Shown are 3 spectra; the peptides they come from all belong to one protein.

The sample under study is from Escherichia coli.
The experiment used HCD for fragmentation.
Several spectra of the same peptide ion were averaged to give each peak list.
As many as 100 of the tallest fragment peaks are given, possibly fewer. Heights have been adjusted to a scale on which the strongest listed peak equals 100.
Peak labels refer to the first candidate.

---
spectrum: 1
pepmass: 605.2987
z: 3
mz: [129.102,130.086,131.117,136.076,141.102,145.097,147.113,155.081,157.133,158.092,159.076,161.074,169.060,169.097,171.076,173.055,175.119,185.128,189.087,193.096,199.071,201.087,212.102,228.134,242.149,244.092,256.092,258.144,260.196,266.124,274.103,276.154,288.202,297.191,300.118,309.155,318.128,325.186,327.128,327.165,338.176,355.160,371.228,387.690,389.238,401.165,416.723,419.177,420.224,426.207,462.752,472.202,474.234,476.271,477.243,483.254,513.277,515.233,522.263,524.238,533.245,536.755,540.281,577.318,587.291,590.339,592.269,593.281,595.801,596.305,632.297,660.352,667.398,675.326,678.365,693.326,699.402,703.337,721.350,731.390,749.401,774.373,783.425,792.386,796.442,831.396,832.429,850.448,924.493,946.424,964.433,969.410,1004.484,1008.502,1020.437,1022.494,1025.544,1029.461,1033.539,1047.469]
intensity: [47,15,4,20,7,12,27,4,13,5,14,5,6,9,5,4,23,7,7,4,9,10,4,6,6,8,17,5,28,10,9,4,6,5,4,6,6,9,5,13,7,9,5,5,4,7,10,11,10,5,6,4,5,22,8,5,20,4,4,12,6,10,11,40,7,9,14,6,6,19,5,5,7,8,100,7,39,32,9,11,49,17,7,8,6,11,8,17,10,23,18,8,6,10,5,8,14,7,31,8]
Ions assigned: 129.102 y(1)-H2O; 130.086 y(1)-NH3; 136.076 Y immonium; 147.113 y(1); 159.076 a(2); 169.060 b(2)-H2O; 171.076 internal TS-H2O; 173.055 internal GD; 189.087 internal TS; 244.092 internal AGD; 256.092 b(3)-H2O; 260.196 y(2); 274.103 b(3); 300.118 internal TSE-H2O; 318.128 internal TSE; 355.160 b(4)-H2O; 371.228 y(3)-H2O; 387.690 b(8)-H2O++; 389.238 y(3); 416.723 y(8)-H2O++; 419.177 internal TTSE; 420.224 internal KGYA; 474.234 y(9)-H2O++; 476.271 y(4); 524.238 b(11)-H2O++; 533.245 b(11)++; 540.281 b(6)-H2O; 577.318 y(5); 660.352 y(6)-H2O; 678.365 y(6); 703.337 b(7)-H2O; 721.350 b(7); 731.390 y(7)-H2O; 749.401 y(7); 774.373 b(8)-H2O; 792.386 b(8); 831.396 b(9)-H2O; 850.448 y(8); 946.424 b(10)-H2O; 964.433 b(10); 1004.484 y(10)-H2O; 1022.494 y(10); 1047.469 b(11)-H2O
Match: EGSVKGYAGDTATTSEIK, probability 99%

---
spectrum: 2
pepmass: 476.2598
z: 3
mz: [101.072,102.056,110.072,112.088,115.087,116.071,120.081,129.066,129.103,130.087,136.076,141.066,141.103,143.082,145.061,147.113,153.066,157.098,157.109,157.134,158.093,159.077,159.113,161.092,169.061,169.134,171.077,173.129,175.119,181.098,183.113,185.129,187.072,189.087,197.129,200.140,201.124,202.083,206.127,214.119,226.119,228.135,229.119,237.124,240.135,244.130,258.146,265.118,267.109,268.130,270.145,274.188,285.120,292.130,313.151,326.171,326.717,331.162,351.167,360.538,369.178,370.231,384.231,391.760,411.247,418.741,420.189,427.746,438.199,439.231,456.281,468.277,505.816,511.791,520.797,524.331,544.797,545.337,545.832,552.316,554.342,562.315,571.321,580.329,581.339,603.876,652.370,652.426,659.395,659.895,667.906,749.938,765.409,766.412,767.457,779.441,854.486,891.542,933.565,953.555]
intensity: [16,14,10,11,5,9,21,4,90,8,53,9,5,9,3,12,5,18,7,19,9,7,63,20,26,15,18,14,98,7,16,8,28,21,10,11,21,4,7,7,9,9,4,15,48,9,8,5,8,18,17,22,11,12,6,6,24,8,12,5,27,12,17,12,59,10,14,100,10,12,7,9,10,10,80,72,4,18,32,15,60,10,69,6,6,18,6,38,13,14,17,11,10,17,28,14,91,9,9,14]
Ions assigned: 102.056 a(1); 110.072 H immonium; 112.088 R-NH3 immonium; 129.103 internal GV-CO; 157.098 internal GV; 157.109 y(1)-H2O; 158.093 y(1)-NH3; 159.077 a(2); 161.092 internal TS-CO; 169.061 b(2)-H2O; 171.077 internal TS-H2O; 173.129 internal VT-CO; 175.119 y(1); 183.113 internal VT-H2O; 187.072 b(2); 189.087 internal TS; 201.124 internal VT; 206.127 y(3)++; 244.130 internal DK; 258.146 a(3); 268.130 b(3)-H2O; 274.188 y(2); 313.151 internal SDK-H2O; 326.717 y(5)++; 331.162 internal SDK; 369.178 b(4)-H2O; 384.231 y(6)++; 411.247 y(3); 418.741 y(7)-H2O++; 427.746 y(7)++; 468.277 y(8)-H2O++; 511.791 y(9)-H2O++; 520.797 y(9)++; 524.331 y(4); 562.315 y(10)-H2O++; 571.321 y(10)++; 652.426 y(5); 767.457 y(6); 854.486 y(7); 953.555 y(8)
Match: EGVTSVSDKLHVR, probability 99%

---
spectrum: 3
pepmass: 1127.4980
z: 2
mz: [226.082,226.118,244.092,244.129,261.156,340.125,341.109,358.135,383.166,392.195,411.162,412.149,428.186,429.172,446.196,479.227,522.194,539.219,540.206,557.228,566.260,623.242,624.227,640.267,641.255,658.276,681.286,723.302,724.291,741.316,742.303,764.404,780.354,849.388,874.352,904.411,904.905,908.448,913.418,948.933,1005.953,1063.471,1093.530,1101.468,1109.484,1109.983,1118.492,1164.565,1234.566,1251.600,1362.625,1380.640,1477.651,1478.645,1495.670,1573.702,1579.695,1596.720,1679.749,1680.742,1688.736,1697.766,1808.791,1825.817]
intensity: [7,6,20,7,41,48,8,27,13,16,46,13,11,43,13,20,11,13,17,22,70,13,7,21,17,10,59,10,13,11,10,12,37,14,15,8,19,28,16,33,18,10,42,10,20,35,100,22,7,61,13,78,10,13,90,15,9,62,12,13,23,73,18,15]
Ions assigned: 226.082 b(2)-H2O; 244.092 b(2); 244.129 y(2)-NH3; 261.156 y(2); 340.125 b(3)-H2O; 341.109 b(3)-NH3; 358.135 b(3); 392.195 y(3); 411.162 b(4)-H2O; 412.149 b(4)-NH3; 428.186 internal NNAQ; 429.172 b(4); 479.227 y(4); 539.219 b(5)-H2O; 540.206 b(5)-NH3; 557.228 b(5); 566.260 y(5); 640.267 b(6)-H2O; 641.255 b(6)-NH3; 658.276 b(6); 681.286 y(6); 741.316 b(7)-H2O; 742.303 b(7)-NH3; 780.354 y(7); 849.388 y(16)++; 874.352 b(8); 904.411 y(17)-H2O++; 904.905 y(17)-NH3++; 908.448 y(8); 913.418 y(17)++; 948.933 y(18)++; 1005.953 y(19)++; 1093.530 y(10); 1118.492 p-H2O++; 1164.565 y(11); 1234.566 y(12)-NH3; 1251.600 y(12); 1362.625 y(13)-H2O; 1380.640 y(13); 1477.651 y(14)-H2O; 1478.645 y(14)-NH3; 1495.670 y(14); 1573.702 b(15); 1579.695 y(15)-NH3; 1596.720 y(15); 1679.749 y(16)-H2O; 1680.742 y(16)-NH3; 1688.736 b(16); 1697.766 y(16); 1808.791 y(17)-NH3; 1825.817 y(17)
Match: ENNAQTTN[Deamidated]ESAGQKVDSSMNK, probability 99%

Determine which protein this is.
Osmotically-inducible protein Y (osmY, P0AFH8).

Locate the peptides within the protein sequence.
ENNAQTTNESAGQKVDSSMNK (29-49), EGVTSVSDKLHVR (110-122), EGSVKGYAGDTATTSEIK (126-143).

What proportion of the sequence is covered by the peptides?
52/201 residues (26%).